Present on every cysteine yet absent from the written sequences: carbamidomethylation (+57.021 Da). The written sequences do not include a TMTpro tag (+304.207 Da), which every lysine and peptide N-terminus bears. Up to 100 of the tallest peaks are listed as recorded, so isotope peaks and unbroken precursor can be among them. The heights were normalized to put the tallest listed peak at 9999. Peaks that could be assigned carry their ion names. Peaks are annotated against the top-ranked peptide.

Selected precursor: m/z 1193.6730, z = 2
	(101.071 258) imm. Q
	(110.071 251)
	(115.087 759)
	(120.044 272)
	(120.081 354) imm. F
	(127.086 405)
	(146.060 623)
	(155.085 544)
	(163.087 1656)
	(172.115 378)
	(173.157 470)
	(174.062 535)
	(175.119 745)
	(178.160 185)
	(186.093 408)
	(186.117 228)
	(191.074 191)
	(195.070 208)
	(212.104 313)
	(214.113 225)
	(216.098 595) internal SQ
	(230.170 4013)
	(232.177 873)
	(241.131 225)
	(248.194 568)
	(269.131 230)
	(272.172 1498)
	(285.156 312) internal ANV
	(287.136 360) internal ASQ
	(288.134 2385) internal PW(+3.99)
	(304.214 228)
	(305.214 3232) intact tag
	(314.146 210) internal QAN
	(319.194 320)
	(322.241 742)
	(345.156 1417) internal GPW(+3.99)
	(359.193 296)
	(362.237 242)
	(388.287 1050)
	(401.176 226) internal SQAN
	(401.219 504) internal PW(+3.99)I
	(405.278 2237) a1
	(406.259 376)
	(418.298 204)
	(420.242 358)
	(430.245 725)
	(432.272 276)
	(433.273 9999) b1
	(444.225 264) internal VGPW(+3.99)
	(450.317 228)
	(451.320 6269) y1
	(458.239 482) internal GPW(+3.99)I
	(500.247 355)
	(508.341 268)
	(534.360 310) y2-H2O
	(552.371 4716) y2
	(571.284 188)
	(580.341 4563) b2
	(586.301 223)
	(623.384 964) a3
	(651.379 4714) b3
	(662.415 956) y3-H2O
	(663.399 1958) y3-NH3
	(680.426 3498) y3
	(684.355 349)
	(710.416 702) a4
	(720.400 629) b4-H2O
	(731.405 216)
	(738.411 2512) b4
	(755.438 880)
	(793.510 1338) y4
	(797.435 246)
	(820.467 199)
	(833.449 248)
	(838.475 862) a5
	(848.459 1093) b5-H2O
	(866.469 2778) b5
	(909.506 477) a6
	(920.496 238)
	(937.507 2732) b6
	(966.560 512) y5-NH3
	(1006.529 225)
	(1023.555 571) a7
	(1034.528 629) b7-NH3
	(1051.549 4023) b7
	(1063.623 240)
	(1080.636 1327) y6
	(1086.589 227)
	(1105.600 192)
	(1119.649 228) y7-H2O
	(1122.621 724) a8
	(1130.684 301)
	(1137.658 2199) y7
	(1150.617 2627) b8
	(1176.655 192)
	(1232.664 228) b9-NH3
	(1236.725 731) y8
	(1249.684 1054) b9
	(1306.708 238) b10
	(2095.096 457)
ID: QFASQANVVGPW(+3.99)IQTK
Confidence: strong
Theoretical neutral mass: 2385.3302 Da
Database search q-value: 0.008
From protein: Alpha-actinin-4 (ACTN4, O43707)
Residues: 653-668
Observed mass: 2385.331 Da

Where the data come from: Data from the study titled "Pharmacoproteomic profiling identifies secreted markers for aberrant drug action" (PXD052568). The sample analysed here came from Homo sapiens. Sample conditions: strain: HepaRG. Proteins were subjected to digestion with trypsin.